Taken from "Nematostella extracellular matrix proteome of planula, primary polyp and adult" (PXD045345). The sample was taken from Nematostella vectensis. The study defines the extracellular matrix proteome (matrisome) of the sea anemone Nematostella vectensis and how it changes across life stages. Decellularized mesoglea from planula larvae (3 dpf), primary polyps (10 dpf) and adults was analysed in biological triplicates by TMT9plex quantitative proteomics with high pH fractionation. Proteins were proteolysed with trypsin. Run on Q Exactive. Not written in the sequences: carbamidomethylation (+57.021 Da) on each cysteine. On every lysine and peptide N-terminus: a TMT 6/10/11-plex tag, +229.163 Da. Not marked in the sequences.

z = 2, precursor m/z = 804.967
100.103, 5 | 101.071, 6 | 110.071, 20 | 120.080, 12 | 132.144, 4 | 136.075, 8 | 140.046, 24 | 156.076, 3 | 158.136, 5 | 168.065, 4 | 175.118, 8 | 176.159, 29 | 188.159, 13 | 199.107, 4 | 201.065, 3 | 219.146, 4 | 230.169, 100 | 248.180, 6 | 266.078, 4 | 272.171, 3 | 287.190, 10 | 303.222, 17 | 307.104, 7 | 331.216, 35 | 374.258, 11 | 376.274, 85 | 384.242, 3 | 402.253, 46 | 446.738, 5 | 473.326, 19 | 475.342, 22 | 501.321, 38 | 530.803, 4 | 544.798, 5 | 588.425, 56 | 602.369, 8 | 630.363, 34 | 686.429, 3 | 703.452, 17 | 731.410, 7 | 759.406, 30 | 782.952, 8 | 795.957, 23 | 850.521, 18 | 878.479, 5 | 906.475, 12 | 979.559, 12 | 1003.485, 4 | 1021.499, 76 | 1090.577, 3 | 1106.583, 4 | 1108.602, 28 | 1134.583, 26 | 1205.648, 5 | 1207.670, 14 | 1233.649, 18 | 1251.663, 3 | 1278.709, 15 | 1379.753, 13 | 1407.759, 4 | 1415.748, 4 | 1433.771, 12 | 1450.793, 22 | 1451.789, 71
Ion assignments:
mz,ion
376.27,y1
475.34,y2
588.43,y3
703.45,y4
850.52,y5
979.56,y6
1108.60,y7
1207.67,y8
1278.71,y9
331.22,b1
402.25,b2
501.32,b3
630.36,b4
759.41,b5
906.48,b6
1021.50,b7
1134.58,b8
1233.65,b9
686.43,y4-17
384.24,b2-18
1003.49,b7-18
303.22,a1
374.26,a2
473.33,a3
602.37,a4
731.41,a5
878.48,a6
1106.58,a8
1205.65,a9
795.96,p-18^2
120.08,imm F
230.17,intact tag
Matches:
  TAVEEFDLVK, probability 0.99
PTMs: only the fixed ones | Formula: C68[13C]8H123N13[15N]2O22 | Calculated monoisotopic mass: 1607.9176 Da | Intensity explained: 71% | Precursor neutral mass: 1607.919 Da | Order taken from the database: none